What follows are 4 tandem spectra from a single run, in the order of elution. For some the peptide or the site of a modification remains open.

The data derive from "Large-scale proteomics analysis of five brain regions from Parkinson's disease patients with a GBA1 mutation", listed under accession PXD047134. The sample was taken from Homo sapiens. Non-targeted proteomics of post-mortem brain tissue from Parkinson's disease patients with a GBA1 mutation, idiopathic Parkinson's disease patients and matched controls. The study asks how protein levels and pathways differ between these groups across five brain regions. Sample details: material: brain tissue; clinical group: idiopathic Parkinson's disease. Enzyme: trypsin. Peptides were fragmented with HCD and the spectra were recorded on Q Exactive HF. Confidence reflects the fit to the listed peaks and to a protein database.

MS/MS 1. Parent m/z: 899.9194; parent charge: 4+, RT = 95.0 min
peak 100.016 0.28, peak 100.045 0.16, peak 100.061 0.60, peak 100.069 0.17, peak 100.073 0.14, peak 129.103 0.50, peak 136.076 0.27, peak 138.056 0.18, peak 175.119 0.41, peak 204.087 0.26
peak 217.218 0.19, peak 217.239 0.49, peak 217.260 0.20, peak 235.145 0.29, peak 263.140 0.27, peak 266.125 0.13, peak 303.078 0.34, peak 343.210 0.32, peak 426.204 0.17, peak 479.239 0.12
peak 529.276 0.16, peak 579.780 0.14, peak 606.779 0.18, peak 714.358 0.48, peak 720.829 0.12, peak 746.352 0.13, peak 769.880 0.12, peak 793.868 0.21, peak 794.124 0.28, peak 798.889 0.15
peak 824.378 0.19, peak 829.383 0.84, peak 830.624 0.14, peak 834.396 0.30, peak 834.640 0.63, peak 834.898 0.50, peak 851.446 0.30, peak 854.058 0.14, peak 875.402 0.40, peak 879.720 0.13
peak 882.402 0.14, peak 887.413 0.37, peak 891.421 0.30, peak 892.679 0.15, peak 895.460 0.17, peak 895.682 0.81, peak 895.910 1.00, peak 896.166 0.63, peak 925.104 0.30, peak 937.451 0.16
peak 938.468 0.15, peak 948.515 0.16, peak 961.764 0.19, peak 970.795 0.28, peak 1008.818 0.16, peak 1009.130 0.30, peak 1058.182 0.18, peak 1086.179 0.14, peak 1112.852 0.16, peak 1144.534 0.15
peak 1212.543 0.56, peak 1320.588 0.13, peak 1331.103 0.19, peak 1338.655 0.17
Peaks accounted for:
y1	175.12
y3	343.21
y5	529.28
y7	714.36
y8	829.38
y9^2+	479.24
y12^2+	579.78
y26^3+	887.41
y27^3+	925.10
y28^3+	970.80
y29^3+	1008.82
b2	263.14
b3	426.20
b6	824.38
b7	937.45
b24^2+	1320.59
b26^3+	961.76
a2	235.15
imm Y	136.08
Suggested sequence: VYYFNHITNASQWERPSGNSSSGGKN[Deamidated]GQGEPAR
Assignment confidence: 0.90
Calculated monoisotopic mass: 3595.6465 Da
Order not fixed by the main ion series: V1-Y2, T8-S21, S22-G24, G27-Q28, G29-E30, P31-A32

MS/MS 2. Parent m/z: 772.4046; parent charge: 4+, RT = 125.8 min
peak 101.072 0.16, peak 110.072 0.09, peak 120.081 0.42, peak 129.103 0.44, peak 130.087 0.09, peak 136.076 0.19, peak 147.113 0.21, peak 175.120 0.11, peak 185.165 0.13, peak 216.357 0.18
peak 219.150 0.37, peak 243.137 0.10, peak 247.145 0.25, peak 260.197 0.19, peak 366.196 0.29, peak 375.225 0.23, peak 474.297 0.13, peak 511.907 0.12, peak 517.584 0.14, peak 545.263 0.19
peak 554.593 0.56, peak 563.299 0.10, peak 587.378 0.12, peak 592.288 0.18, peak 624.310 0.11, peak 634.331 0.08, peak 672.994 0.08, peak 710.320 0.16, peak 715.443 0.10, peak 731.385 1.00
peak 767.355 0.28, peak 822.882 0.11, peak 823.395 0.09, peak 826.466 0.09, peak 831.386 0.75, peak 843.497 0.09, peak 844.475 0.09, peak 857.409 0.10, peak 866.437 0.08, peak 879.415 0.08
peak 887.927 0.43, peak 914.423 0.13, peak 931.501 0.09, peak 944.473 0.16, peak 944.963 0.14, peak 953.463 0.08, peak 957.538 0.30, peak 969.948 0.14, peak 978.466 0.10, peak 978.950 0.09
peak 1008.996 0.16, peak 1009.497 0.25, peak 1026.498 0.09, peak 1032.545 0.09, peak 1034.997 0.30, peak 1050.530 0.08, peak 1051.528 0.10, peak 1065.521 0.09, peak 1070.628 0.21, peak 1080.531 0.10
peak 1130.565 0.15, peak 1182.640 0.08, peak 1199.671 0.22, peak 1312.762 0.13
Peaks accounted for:
y1	147.11
y2	260.20
y3	375.23
y4	474.30
y5	587.38
y6	715.44
y7	843.50
y8	957.54
y9	1070.63
y10	1199.67
y11	1312.76
b8	866.44
b15^2+	767.36
b15^3+	511.91
b16^2+	831.39
b16^3+	554.59
b17^2+	887.93
b17^3+	592.29
b18^2+	944.47
b19^2+	1009.00
b19^3+	672.99
b20^2+	1065.52
y1-H2O	129.10
y1-NH3	130.09
y7-NH3	826.47
y10-NH3	1182.64
b16-NH3^2+	822.88
b17-NH3^2+	879.42
PPSARN[Deamidated] internal	624.31
imm Q	101.07
imm H	110.07
b19^2+ 13C	1009.50
Suggested sequence: KNPPSARN[Deamidated]GGHETDAQILELNQQLVDLK
Assignment confidence: 0.85
Competing matches: KN[Deamidated]PPSARNGGHETDAQILELNQQLVDLK (0.10)
Calculated monoisotopic mass: 3085.5792 Da
Order not fixed by the main ion series: K1-N8, G9-A15

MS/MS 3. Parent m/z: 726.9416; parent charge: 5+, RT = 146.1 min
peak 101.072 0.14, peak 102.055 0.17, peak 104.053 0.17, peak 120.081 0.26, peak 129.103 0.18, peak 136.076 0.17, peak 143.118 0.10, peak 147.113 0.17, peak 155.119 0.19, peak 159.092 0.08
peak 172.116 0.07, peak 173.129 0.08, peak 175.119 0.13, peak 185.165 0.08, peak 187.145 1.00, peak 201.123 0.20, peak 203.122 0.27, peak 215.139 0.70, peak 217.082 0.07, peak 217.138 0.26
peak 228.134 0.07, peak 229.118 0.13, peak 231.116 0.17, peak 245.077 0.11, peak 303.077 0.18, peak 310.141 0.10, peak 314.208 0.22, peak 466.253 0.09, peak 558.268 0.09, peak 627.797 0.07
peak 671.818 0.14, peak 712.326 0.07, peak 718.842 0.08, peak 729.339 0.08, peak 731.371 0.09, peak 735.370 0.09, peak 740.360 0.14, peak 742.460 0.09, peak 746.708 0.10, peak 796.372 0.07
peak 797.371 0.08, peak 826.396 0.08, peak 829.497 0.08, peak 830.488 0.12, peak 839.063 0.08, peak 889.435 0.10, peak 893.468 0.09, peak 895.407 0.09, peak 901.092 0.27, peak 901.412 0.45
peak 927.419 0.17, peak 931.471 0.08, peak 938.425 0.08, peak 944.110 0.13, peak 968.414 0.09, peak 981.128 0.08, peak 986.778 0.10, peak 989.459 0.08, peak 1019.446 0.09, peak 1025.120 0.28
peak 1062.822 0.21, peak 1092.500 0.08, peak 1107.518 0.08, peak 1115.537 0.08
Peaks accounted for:
y1	147.11
y6	735.37
y9	1092.50
y12^2+	729.34
y20^3+	796.37
y21^3+	839.06
y25^3+	986.78
y26^3+	1025.12
y27^3+	1062.82
b2	215.14
b3	314.21
y1-H2O	129.10
a2	187.15
imm Q	101.07
imm E	102.06
imm M	104.05
Suggested sequence: TLVMLDEQGEQLDRVEEGMN[Deamidated]HINQDMKEAEK
Assignment confidence: 0.80
Competing matches: none of these (0.20)

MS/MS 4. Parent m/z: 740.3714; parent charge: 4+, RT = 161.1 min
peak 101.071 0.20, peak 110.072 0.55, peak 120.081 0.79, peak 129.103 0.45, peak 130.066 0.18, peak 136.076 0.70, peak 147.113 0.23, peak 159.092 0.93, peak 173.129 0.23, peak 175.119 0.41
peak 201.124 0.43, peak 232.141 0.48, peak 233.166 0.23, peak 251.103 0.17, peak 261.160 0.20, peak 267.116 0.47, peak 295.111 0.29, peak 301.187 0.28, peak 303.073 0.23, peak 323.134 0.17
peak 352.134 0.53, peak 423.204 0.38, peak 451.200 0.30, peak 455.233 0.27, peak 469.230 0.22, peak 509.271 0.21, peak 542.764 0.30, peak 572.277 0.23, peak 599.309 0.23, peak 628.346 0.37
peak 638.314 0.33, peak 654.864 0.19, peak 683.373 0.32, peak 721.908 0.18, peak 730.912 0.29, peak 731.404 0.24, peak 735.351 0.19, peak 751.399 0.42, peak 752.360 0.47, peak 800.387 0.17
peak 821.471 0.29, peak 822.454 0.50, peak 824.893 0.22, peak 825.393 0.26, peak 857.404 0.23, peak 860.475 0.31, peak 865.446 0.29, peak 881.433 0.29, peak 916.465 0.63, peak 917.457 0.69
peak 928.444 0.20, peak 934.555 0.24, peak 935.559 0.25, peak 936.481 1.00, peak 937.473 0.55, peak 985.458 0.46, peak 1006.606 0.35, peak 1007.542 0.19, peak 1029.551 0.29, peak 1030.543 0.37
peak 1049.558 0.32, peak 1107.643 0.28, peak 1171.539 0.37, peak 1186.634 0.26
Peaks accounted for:
y1	175.12
y2	232.14
y6	752.36
y7	865.45
y14^2+	824.89
y15^2+	881.43
b7	800.39
b8^2+	469.23
b9^2+	542.76
b10^2+	599.31
y5-NH3	572.28
imm H	110.07
imm F	120.08
imm Y	136.08
y14^2+ 13C	825.39
Suggested sequence: VD[Dehydrated]DKVNFHFILFNNVDGHLYELDGR
Assignment confidence: 0.20
Competing matches: VDD[Dehydrated]KVNFHFILFNNVDGHLYELDGR (0.20); none of these (0.60)